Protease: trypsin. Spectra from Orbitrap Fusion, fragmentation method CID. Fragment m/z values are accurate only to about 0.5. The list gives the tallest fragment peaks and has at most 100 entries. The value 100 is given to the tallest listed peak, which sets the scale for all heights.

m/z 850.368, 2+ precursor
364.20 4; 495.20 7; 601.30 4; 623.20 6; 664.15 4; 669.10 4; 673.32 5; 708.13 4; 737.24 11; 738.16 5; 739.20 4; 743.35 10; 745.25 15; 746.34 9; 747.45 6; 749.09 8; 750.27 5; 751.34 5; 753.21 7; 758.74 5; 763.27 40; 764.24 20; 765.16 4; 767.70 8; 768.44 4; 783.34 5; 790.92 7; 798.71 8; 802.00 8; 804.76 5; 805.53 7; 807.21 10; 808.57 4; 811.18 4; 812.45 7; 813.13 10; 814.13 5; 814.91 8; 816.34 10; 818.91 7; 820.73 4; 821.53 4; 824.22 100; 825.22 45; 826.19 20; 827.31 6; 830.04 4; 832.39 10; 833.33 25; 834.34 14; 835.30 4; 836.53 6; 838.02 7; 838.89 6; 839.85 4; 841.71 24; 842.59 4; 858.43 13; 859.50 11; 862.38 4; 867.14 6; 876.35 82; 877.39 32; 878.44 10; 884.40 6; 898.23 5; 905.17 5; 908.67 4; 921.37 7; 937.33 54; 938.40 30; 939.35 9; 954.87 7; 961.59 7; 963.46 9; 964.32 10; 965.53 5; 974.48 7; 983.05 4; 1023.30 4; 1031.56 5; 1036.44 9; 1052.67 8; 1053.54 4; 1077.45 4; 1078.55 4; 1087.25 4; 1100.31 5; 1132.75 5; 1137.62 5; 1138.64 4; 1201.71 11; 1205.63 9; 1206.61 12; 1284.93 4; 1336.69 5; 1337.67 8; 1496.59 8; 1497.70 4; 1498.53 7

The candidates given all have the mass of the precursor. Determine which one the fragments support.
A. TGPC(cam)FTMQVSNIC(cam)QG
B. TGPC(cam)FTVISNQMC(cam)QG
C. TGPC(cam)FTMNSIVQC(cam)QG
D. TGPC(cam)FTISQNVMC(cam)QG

B

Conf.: 99%
Marked peaks: y7 (824.22), b8 (876.35), y8 (937.33), y7+i (825.22), b7 (763.27), b8+i (877.39), y8+i (938.40), b7+i (764.24), b7-H2O (745.25), b8-H2O (858.43), y6 (737.24), y7-NH3 (807.21), b11 (1205.63), b9 (963.46), y9 (1036.44), b7-H2O+i (746.34), b13 (1496.59), y4 (495.20), y5 (623.20), y6+i (738.16), b12 (1336.69), b10 (1077.45), y3 (364.20), b6 (664.15), b13+i (1497.70), b10+i (1078.55)